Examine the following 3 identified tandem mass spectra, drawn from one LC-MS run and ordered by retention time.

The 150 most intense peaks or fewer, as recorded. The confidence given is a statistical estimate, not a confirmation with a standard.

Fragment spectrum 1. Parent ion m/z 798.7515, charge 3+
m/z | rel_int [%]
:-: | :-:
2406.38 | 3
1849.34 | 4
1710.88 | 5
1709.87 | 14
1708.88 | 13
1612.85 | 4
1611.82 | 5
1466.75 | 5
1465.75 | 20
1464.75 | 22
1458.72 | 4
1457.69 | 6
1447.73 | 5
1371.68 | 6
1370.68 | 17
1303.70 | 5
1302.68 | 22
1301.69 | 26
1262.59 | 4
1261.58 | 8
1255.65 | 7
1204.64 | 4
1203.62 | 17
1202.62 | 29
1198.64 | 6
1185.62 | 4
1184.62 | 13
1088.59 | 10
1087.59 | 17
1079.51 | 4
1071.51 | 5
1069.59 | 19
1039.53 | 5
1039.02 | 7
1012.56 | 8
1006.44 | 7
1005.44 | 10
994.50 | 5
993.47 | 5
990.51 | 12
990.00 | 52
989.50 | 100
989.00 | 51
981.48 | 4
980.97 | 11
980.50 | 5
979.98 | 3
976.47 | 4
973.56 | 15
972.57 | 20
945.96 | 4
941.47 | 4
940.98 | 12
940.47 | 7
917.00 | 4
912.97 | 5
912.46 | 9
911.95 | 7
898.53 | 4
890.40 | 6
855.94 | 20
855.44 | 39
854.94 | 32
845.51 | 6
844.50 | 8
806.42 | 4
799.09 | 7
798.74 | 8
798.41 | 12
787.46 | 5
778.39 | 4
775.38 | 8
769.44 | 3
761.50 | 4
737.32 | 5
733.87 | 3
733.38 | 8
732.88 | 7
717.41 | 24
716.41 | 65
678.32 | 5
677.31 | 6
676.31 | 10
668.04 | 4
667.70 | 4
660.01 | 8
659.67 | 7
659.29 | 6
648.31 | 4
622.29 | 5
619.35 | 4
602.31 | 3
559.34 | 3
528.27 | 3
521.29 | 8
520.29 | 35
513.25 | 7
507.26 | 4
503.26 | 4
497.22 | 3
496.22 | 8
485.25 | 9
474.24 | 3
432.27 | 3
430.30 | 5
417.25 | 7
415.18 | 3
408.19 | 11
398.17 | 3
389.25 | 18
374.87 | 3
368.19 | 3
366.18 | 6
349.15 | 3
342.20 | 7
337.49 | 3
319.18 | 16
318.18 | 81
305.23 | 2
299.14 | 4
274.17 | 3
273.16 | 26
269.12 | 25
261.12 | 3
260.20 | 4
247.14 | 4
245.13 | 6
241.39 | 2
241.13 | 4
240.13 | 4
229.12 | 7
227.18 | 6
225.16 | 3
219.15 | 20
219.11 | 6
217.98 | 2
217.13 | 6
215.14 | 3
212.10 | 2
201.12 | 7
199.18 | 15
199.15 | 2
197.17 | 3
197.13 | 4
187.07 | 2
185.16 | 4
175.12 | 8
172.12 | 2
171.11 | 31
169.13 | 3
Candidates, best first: {"VAFVPGNPFYVDDQKPVPTFR with an M+1 precursor": "secure"}
Peaks accounted for:
175.12	y1
520.29	y4
619.35	y5
716.41	y6
844.50	y7
972.57	y8
1087.59	y9
1202.62	y10
1301.69	y11
1464.75	y12
732.88	y12^2
1611.82	y13
806.42	y13^2
1708.88	y14
854.94	y14^2
940.47	y16^2
989.00	y17^2
171.11	b2
318.18	b3
417.25	b4
503.26	y4-NH3
1184.62	y10-H2O
1447.73	y12-NH3
912.46	b9-NH3
389.25	a4
798.41	p^3
169.13	internal VP-CO
197.13	internal VP
212.10	internal NP
217.13	internal PF-CO
219.11	internal AF
219.15	internal FV-CO
245.13	internal PF
247.14	internal FV
269.12	internal PGN
366.18	internal PGNP
368.19	internal VPGN
408.19	internal PFY
507.26	internal PFYV
513.25	internal PGNPF
622.29	internal PFYVD
676.31	internal PGNPFY
737.32	internal PFYVDD
172.12	b2 isotope
319.18	b3 isotope
521.29	y4 isotope
677.31	internal PGNPFY isotope
678.32	internal PGNPFY 2nd isotope
717.41	y6 isotope
733.38	y12^2 isotope
798.74	p^3 isotope
845.51	y7 isotope
855.44	y14^2 isotope
855.94	y14^2 2nd isotope
940.98	y16^2 isotope
989.50	y17^2 isotope
990.00	y17^2 2nd isotope
1088.59	y9 isotope
1185.62	y10-H2O isotope
1203.62	y10 isotope
1302.68	y11 isotope
1303.70	y11 2nd isotope
1465.75	y12 isotope
1466.75	y12 2nd isotope
1709.87	y14 isotope
1710.88	y14 2nd isotope

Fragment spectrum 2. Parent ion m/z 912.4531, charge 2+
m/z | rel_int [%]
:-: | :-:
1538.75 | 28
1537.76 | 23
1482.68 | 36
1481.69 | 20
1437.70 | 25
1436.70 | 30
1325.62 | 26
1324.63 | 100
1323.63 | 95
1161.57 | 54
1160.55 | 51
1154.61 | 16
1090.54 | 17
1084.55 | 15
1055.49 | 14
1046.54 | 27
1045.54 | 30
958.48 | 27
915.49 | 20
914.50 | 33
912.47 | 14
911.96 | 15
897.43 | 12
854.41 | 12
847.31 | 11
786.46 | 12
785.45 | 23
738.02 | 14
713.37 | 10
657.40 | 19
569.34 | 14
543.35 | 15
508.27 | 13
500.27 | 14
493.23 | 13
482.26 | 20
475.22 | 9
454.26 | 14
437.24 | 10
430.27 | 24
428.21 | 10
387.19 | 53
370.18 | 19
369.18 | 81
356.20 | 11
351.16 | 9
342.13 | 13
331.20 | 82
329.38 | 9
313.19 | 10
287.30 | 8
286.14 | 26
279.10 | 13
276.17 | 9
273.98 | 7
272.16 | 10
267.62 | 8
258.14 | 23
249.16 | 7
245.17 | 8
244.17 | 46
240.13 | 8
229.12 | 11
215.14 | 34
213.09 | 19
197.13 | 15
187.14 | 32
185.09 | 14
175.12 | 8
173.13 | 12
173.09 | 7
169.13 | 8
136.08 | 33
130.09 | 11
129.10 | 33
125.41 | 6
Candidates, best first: {"DGITLYDMEQNIVSPK with an M+1 precursor": "secure"}
Peaks accounted for:
244.17	y2
331.20	y3
430.27	y4
543.35	y5
657.40	y6
785.45	y7
914.50	y8
1045.54	y9
1160.55	y10
1323.63	y11
1436.70	y12
1537.76	y13
286.14	b3
387.19	b4
500.27	b5
129.10	y1-H2O
130.09	y1-NH3
313.19	y3-H2O
369.18	b4-H2O
482.26	b5-H2O
258.14	a3
185.09	internal SP
187.14	internal IT-CO
197.13	internal IT-H2O
215.14	internal IT
272.16	internal GIT
279.10	internal YD
356.20	internal QNI
493.23	internal TLYD
136.08	imm Y
245.17	y2 isotope
370.18	b4-H2O isotope
786.46	y7 isotope
1046.54	y9 isotope
1324.63	y11 isotope
1437.70	y12 isotope
1538.75	y13 isotope

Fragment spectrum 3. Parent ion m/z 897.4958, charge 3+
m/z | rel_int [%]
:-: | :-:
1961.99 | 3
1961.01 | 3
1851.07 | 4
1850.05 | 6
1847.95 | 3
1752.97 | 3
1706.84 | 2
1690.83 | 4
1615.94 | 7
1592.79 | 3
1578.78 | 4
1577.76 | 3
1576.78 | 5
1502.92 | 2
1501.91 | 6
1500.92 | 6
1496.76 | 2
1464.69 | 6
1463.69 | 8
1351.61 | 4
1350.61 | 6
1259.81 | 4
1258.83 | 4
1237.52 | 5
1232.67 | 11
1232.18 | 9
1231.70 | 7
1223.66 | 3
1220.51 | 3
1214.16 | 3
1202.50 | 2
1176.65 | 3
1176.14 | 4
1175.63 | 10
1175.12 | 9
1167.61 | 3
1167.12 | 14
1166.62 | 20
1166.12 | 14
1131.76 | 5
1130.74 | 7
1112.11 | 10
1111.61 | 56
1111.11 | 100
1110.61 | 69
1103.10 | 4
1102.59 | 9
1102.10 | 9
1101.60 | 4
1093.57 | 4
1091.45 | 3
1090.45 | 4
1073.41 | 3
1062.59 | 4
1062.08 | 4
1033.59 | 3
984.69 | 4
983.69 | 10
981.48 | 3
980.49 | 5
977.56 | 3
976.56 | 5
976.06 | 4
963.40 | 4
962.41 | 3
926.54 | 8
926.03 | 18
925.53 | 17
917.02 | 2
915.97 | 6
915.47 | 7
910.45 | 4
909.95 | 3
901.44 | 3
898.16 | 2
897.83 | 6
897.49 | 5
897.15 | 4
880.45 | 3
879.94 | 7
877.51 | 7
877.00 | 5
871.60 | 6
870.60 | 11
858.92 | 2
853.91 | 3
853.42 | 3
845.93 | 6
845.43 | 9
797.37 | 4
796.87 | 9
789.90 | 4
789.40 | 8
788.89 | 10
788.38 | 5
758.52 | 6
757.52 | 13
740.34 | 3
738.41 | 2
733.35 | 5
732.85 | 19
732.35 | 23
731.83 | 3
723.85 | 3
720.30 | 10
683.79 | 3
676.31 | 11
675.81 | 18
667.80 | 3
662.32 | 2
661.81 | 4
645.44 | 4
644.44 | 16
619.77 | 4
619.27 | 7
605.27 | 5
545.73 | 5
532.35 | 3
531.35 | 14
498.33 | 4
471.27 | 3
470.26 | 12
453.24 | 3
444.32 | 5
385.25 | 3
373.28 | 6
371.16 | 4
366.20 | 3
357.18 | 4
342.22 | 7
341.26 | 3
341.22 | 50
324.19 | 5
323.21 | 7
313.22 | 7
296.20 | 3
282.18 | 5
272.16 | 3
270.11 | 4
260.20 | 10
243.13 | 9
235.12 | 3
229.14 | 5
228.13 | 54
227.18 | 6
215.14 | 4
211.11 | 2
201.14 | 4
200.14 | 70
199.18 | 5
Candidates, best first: {"NLLEPGDTPHDNQQFLLILSAIIK with an M+1 precursor": "secure"}
Peaks accounted for:
260.20	y2
373.28	y3
444.32	y4
531.35	y5
644.44	y6
757.52	y7
870.60	y8
983.69	y9
1130.74	y10
1258.83	y11
1500.92	y13
1615.94	y14
877.00	y15^2
1850.05	y16
925.53	y16^2
976.06	y17^2
1062.08	y19^2
1110.61	y20^2
1175.12	y21^2
228.13	b2
341.22	b3
470.26	b4
917.02	y16-NH3^2
1101.60	y20-H2O^2
1102.10	y20-NH3^2
1166.12	y21-H2O^2
211.11	b2-NH3
323.21	b3-H2O
324.19	b3-NH3
453.24	b4-NH3
901.44	b16-H2O^2
200.14	a2
313.22	a3
897.15	p^3
199.18	internal LL-CO
215.14	internal LE-CO
227.18	internal LL
235.12	internal PH
243.13	internal LE
270.11	internal PGD
272.16	internal LSA
371.16	internal PGDT
385.25	internal ILSA
605.27	internal PGDTPH
201.14	a2 isotope
229.14	b2 isotope
342.22	b3 isotope
471.27	b4 isotope
532.35	y5 isotope
645.44	y6 isotope
758.52	y7 isotope
871.60	y8 isotope
877.51	y15^2 isotope
897.49	p^3 isotope
897.83	p^3 2nd isotope
898.16	p^3 3rd isotope
926.03	y16^2 isotope
926.54	y16^2 2nd isotope
976.56	y17^2 isotope
984.69	y9 isotope
1062.59	y19^2 isotope
1111.11	y20^2 isotope
1111.61	y20^2 2nd isotope
1112.11	y20^2 3rd isotope
1166.62	y21-H2O^2 isotope
1167.12	y21-H2O^2 2nd isotope
1167.61	y21-H2O^2 3rd isotope
1175.63	y21^2 isotope
1501.91	y13 isotope
1502.92	y13 2nd isotope
1851.07	y16 isotope

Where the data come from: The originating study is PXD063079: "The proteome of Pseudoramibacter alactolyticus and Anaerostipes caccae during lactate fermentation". The study's record names Anaerostipes caccae and Pseudoramibacter alactolyticus. Sample details: material: cells; time: mid-exponential phase. Digest: trypsin. Peptides were fragmented with HCD and the spectra were recorded on Q Exactive.